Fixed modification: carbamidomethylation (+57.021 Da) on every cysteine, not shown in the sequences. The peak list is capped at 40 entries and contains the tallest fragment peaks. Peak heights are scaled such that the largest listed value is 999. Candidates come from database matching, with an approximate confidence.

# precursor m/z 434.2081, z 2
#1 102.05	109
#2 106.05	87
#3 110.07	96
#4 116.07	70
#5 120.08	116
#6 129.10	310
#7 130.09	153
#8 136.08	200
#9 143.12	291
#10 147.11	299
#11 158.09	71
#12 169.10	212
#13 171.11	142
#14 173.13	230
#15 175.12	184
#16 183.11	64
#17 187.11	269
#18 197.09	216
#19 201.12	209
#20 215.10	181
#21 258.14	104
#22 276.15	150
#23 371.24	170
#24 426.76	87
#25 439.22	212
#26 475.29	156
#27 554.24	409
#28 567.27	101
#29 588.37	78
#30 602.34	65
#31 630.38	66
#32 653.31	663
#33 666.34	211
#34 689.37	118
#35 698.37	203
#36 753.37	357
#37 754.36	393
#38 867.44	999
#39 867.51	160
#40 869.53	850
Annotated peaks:
147.11 y_1
276.15 y_2
439.22 y_3
554.24 y_4
653.31 y_5
754.36 y_6
215.10 b_2
129.10 y_1-H2O
130.09 y_1-NH3
258.14 y_2-H2O
197.09 b_2-H2O
187.11 a_2
102.05 imm E
136.08 imm Y
Leading candidate: (ac)-ATVDYEK [fairly confident]
Molecular formula: C38H58N8O15
Calculated monoisotopic mass: 866.4022 Da
Mass error: -0.6 ppm
Intensity explained: 40%
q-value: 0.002
Neutral mass: 866.402 Da
Order not shown by the fragments: none

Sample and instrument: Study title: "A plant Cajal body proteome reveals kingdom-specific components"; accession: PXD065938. The sample is from Nicotiana benthamiana. Experimental condition: material: leaf nuclear fractions and isolated Cajal bodies; extract: fluorescence-activated sorted nuclei and particles, crosslink reversed; method: label-free, Orbitrap Exploris 480, top20 HCD; pooled peak list. Cleaved with trypsin. Processing: isotope clusters collapsed and converted to charge 1; other peaks left as measured.